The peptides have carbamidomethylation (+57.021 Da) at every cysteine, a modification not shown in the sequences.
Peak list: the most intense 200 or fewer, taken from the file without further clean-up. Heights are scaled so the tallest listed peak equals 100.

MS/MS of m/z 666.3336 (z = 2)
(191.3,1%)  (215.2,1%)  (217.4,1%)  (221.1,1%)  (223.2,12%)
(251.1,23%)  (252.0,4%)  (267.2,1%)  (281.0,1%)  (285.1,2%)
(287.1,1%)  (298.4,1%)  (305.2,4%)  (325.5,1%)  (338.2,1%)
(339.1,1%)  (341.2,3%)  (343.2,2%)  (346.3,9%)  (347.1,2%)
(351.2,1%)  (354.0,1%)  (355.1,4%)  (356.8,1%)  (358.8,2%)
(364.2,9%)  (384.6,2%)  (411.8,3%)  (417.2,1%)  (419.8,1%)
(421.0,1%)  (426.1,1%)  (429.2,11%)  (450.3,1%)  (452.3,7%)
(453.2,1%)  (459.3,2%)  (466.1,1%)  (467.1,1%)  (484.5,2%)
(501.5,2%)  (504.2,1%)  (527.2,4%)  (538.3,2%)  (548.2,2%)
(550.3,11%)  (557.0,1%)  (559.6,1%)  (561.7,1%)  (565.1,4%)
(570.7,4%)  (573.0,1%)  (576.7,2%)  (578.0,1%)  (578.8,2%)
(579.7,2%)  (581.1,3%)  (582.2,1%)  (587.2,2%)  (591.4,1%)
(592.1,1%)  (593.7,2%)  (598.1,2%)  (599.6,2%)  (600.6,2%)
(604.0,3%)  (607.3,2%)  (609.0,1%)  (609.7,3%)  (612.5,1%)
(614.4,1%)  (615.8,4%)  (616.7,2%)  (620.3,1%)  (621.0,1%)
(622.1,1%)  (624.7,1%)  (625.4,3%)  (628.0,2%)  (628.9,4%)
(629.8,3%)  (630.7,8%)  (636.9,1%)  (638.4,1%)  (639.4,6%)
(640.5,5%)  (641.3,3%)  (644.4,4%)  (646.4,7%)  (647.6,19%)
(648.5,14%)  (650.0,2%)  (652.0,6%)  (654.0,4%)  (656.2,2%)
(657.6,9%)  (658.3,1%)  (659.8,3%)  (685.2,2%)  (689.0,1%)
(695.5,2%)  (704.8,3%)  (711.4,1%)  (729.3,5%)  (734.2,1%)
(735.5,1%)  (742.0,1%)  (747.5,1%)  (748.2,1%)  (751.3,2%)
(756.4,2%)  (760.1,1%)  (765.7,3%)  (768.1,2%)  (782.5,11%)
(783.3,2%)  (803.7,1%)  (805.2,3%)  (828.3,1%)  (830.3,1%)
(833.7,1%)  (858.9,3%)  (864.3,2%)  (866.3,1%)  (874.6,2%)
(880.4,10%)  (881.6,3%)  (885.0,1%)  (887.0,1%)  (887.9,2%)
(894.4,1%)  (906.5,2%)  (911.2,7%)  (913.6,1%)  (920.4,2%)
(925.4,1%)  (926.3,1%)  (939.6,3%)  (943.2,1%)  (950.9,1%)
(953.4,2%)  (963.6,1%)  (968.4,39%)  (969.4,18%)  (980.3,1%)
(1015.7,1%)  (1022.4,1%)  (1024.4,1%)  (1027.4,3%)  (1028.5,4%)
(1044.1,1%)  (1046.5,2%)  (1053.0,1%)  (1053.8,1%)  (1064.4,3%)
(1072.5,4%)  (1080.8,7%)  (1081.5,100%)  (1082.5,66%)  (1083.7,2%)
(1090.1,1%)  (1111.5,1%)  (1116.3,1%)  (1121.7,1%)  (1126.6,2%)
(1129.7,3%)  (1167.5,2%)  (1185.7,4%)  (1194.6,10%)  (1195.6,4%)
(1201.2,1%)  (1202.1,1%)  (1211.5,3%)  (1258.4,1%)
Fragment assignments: y3 +TGK (305.2) | y4 +F (452.3) | y7 +SNE (782.5) | y9 +GE (968.4) | y10 +I (1081.5) | y11 +I (1194.6) | b2 +HI (251.1) | b3 +I (364.2) | b5 +GE (550.3) | b8 +SNE (880.4) | b9 +F (1027.4) | b11 +TG (1185.7) | y10-NH3 (1064.4) | b3-H2O (346.3) | a2 (223.2) | prec-H2O^2 (657.6) | y4 iso1 (453.2) | y7 iso1 (783.3) | b8 iso1 (881.6) | y9 iso1 (969.4) | y10 iso1 (1082.5) | y11 iso1 (1195.6)
Candidate sequences:
* HIIGESNEFTGK (near certain)
Modified residues: none; Theoretical neutral mass: 1330.6517 Da; Precursor error: +0.7 ppm; Explained intensity: 52%; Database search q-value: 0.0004; Organism: Ceratopteris richardii

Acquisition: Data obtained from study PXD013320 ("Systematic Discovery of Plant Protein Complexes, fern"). organism=Ceratopteris richardii. The sample: run type: fraction series; material: frond extract; extract: native extract, size exclusion chromatography. Protease: trypsin. Mass spectrometer: Orbitrap Fusion. MS2 resolution: low (0.5 m/z tolerance).